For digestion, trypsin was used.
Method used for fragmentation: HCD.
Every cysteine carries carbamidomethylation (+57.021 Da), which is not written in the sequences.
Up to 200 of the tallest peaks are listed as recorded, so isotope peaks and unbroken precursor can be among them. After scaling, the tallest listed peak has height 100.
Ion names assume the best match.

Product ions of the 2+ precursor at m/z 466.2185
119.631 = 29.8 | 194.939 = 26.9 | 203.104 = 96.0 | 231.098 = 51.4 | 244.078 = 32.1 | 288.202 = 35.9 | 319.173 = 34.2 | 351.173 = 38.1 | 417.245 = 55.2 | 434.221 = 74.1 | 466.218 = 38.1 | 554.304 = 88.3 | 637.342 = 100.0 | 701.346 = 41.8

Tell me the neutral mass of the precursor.
Take the m/z, subtract 1.00728, multiply what remains by 2, and you get 930.422 Da.

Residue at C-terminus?
That is arginine (R).

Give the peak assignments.
a(2) 203.104, b(2) 231.098, y(2) 288.202, y(5)-CH4SO 2+ 319.173, y(5) 2+ 351.173, y(3) 417.245, precursor-CH4SO 2+ 434.221, precursor 2+ 466.218, y(4) 554.304, y(5)-CH4SO 637.342, y(5) 701.346

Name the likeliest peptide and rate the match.
TEM(+15.99)HELR
Match probability: 0.99

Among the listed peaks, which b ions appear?
b2.

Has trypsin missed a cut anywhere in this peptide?
There are none.